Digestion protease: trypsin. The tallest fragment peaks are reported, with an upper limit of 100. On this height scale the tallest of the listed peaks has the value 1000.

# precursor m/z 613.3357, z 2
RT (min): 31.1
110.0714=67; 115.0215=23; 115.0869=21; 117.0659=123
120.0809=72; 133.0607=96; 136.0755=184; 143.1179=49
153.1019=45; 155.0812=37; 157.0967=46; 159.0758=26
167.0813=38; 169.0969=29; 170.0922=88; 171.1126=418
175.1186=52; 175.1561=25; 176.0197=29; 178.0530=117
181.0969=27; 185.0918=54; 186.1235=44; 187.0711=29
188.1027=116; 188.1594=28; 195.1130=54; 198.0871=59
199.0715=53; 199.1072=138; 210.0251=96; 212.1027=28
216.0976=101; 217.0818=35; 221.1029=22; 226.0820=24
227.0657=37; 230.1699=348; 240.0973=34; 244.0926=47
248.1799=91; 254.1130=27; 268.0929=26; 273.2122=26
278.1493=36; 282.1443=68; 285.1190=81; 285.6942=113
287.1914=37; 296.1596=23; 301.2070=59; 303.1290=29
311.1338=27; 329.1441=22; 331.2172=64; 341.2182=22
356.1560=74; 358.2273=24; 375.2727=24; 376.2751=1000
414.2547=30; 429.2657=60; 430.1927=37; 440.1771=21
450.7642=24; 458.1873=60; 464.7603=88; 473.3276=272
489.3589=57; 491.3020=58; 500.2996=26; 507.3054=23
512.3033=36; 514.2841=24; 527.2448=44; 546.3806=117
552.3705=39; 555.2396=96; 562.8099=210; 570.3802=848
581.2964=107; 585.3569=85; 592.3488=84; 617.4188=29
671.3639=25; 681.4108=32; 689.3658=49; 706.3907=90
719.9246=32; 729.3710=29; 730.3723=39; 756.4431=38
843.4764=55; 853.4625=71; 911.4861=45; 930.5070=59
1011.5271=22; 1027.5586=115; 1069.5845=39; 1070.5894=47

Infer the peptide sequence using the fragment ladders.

The 2+ precursor at m/z 613.3357 corresponds to a neutral mass of 1224.657 Da.

From a start of water plus a proton (19.018), the y ions read from the C-terminal end:
y1 376.2751: +357.2573 = K(+229.16)
y2 473.3276: +97.0525 = P
y3 570.3802: +97.0526 = P
y? 756.4431: +186.0629 = maybe W, or A + D, or E + G; order not shown
y? 843.4764: +87.0333 = S
y? 930.5070: +87.0306 = S
y? 1027.5586: +97.0516 = P
The gap from the last y ion to the whole peptide (MH+) is 198.11, which corresponds to maybe P + T; order not shown

b ladder as read from the N-terminus, with a proton (1.007) as the base:
b2 199.1072: +198.0999 = maybe P + T; order not shown
b3 296.1596: +97.0524 = P
b? 527.2448: +231.0852 = maybe A + C(+57.02); order not shown

b 527.2448 plus y 756.4431 differs from the neutral mass plus two protons by 57.02 = G
b 527.2448 plus y 570.3802 differs from the neutral mass plus two protons by 129.05 = E

Sequence with mass gaps: (198.0999 Da)PSSGEPPK[TMT6plex].

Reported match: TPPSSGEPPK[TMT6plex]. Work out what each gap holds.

198.0999 Da is TP, whose residues add up to 198.100.
Peptide mass: 1224.655 Da (calculated).

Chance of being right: 0.99
Peak labels: 157.10 (int PS-CO) | 159.08 (int GE-CO) | 167.08 (int PS-H2O) | 171.11 (a2) | 181.10 (b2-H2O) | 185.09 (int PS) | 187.07 (int GE) | 195.11 (int PP) | 199.11 (b2) | 230.17 (intact tag) | 278.15 (b3-H2O) | 282.14 (int PPS) | 296.16 (b3) | 329.14 (int PSSG) | 376.28 (y1) | 458.19 (int PSSGE) | 473.33 (y2) | 514.28 (y8 2+) | 527.24 (b6) | 552.37 (y3-H2O) | 555.24 (int PPSSGE) | 562.81 (y9 2+) | 570.38 (y3) | 681.41 (y4-H2O) | 756.44 (y5) | 843.48 (y6) | 930.51 (y7) | 1027.56 (y8)